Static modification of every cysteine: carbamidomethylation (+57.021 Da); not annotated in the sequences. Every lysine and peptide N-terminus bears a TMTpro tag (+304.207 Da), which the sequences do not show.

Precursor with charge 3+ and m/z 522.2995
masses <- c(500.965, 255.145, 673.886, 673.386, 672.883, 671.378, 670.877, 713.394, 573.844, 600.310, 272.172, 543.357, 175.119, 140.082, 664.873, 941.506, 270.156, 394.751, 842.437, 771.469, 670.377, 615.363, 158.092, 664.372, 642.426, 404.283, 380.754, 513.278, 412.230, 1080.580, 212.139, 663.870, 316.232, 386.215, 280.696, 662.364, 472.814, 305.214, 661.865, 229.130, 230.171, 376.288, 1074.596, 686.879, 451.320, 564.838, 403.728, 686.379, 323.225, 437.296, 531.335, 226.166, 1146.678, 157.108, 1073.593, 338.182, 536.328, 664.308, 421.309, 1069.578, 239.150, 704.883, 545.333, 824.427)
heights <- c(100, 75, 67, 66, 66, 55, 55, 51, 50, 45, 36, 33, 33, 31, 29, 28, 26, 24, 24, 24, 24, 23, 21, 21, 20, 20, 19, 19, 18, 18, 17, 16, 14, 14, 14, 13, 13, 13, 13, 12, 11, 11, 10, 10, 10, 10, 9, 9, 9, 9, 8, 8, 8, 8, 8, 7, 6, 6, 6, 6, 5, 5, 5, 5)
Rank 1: VRVELSTGM(ox)PR
Assignment confidence: 0.99
Modifications: oxidation on M9
Explained intensity: 49%
Bonds covered: 8 of 10
Protein: Serine/arginine-rich splicing factor 7 (Srsf7, Q8BL97)
Organism: Mus musculus
Measured neutral mass: 1563.877 Da
Fragment assignments:
m/z 157.108: y1-H2O
m/z 158.092: y1-NH3
m/z 175.119: y1
m/z 255.145: y2-NH3
m/z 272.172: y2
m/z 280.696: b2^2+
m/z 305.214: whole tag
m/z 376.288: a1
m/z 394.751: b4^2+
m/z 404.283: b1
m/z 412.230: y4-CH4SO
m/z 500.965: precursor-CH4SO^3+
m/z 513.278: y5-CH4SO
m/z 536.328: b7-H2O^2+
m/z 543.357: b2-NH3
m/z 545.333: b7^2+
m/z 564.838: b8-H2O^2+
m/z 573.844: b8^2+
m/z 600.310: y6-CH4SO
m/z 642.426: b3-NH3
m/z 664.308: y6
m/z 686.879: b10-H2O^2+
m/z 713.394: y7-CH4SO
m/z 771.469: b4-NH3
m/z 842.437: y8-CH4SO
m/z 941.506: y9-CH4SO
m/z 1146.678: b8

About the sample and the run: Sample species: Mus musculus. Sample conditions: run type: fraction series; material: leukemia cells from xenograft; health: CRLF2-rearranged Ph-like B-cell acute lymphoblastic leukemia; treatment: ruxolitinib in vivo; extract: TiO2 phosphopeptide enrichment; mixed channels: ruxolitinib 0, 3, 7, 28, 56 days in two xenograft models; fraction: 16. Protein cleavage by trypsin. Data were collected with HCD fragmentation on Q Exactive HF.